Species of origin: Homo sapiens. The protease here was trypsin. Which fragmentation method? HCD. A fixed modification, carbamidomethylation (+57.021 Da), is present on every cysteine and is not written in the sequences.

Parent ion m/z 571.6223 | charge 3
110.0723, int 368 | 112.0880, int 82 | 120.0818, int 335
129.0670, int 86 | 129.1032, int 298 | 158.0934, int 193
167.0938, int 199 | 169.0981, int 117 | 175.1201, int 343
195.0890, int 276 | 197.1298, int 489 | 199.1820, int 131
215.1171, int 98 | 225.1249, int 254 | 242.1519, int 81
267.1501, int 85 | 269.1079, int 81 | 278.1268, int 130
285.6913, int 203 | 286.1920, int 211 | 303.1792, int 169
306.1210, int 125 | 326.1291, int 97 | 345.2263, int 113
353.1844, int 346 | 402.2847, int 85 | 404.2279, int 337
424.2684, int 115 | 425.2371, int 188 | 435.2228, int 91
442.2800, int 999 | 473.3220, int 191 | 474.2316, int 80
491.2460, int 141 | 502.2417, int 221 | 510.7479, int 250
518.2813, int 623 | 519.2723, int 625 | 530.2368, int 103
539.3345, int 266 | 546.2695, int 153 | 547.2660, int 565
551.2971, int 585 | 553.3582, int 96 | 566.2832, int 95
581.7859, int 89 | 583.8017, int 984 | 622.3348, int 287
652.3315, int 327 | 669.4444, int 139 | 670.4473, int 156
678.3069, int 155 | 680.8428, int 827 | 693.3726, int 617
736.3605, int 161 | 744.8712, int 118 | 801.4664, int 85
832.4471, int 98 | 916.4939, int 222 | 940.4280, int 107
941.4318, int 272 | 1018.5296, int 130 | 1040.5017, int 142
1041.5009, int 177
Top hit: (-17.03)-QLQGHMWRAAFTAGR
Probability: 99%
Modifications: cyclisation to pyroglutamate on the N-terminus
Backbone bonds with an ion: 12 of 14
Source protein: Enolase-phosphatase E1 (ENOPH1, Q9UHY7)
Organism: Homo sapiens
Peaks accounted for:
110.0723, int 368 <imm(H)> | 112.0880, int 82 <imm(R-17)> | 120.0818, int 335 <imm(F)>
129.0670, int 86 <int(AG)> | 129.1032, int 298 <?> | 158.0934, int 193 <y1-17>
167.0938, int 199 <int(GH-28)> | 169.0981, int 117 <?> | 175.1201, int 343 <y1>
195.0890, int 276 <int(GH)> | 197.1298, int 489 <a2> | 199.1820, int 131 <?>
215.1171, int 98 <y2-17> | 225.1249, int 254 <b2> | 242.1519, int 81 <int(LQ)>
267.1501, int 85 <y5-18^2+> | 269.1079, int 81 <int(HM)> | 278.1268, int 130 <?>
285.6913, int 203 <?> | 286.1920, int 211 <?> | 303.1792, int 169 <y3>
306.1210, int 125 <?> | 326.1291, int 97 <int(GHM)> | 345.2263, int 113 <?>
353.1844, int 346 <b3> | 402.2847, int 85 <?> | 404.2279, int 337 <y4>
424.2684, int 115 <?> | 425.2371, int 188 <y8^2+> | 435.2228, int 91 <?>
442.2800, int 999 <?> | 473.3220, int 191 <?> | 474.2316, int 80 <int(MWR)>
491.2460, int 141 <?> | 502.2417, int 221 <?> | 510.7479, int 250 <b8^2+>
518.2813, int 623 <y9^2+> | 519.2723, int 625 <a5> | 530.2368, int 103 <b5-17>
539.3345, int 266 <?> | 546.2695, int 153 <b9^2+> | 547.2660, int 565 <b5>
551.2971, int 585 <y5> | 553.3582, int 96 <?> | 566.2832, int 95 <?>
581.7859, int 89 <b10^2+> | 583.8017, int 984 <y10^2+> | 622.3348, int 287 <y6>
652.3315, int 327 <y11^2+> | 669.4444, int 139 <?> | 670.4473, int 156 <?>
678.3069, int 155 <b6> | 680.8428, int 827 <y12^2+> | 693.3726, int 617 <y7>
736.3605, int 161 <y13-17^2+> | 744.8712, int 118 <y13^2+> | 801.4664, int 85 <?>
832.4471, int 98 <y8-17> | 916.4939, int 222 <?> | 940.4280, int 107 <?>
941.4318, int 272 <?> | 1018.5296, int 130 <y9-17> | 1040.5017, int 142 <?>
1041.5009, int 177 <?>